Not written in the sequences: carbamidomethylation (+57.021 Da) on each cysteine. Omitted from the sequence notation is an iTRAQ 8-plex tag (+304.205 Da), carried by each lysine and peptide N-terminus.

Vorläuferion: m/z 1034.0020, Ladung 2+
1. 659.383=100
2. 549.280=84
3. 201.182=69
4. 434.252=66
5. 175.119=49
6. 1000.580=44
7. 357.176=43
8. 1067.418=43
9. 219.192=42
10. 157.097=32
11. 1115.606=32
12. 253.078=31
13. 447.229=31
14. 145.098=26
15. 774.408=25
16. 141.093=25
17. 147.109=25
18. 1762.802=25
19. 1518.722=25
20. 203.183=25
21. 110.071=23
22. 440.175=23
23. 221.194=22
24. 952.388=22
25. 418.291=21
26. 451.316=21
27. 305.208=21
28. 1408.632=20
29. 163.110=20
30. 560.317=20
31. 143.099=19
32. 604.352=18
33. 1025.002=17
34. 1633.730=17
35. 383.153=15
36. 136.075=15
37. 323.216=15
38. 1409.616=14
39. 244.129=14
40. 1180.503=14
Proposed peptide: EDCGADDLIDVISANR
Confidence in the match: almost certain, 99%
Runners-up: none close
Molecular formula: C77[13C]7H139N24[15N]O33S
Mass error: +0.1 ppm
Share of listed intensity explained: 50%
Bonds covered: 10 of 15
Protein's organism: Penaeus vannamei
Neutral mass: 2065.989 Da
Order not fixed by the main ion series: C3-D6, S13-N15
Peak annotations:
y1: 175.119
b1: 434.252
y4: 447.229
b2: 549.280
y5: 560.317
y6: 659.383
y7: 774.408
b6: 952.388
y9: 1000.580
parent-18^2+: 1025.002
b7: 1067.418
y10: 1115.606
b8: 1180.503
b10: 1408.632
y14: 1518.722
y15: 1633.730

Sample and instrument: This sample is of Penaeus vannamei origin. Sample details: material: hepatopancreas; treatment: white spot syndrome virus infection; time: 12 h post infection. Cleavage enzyme: trypsin. Tandem mass spectra were obtained on Q Exactive HF.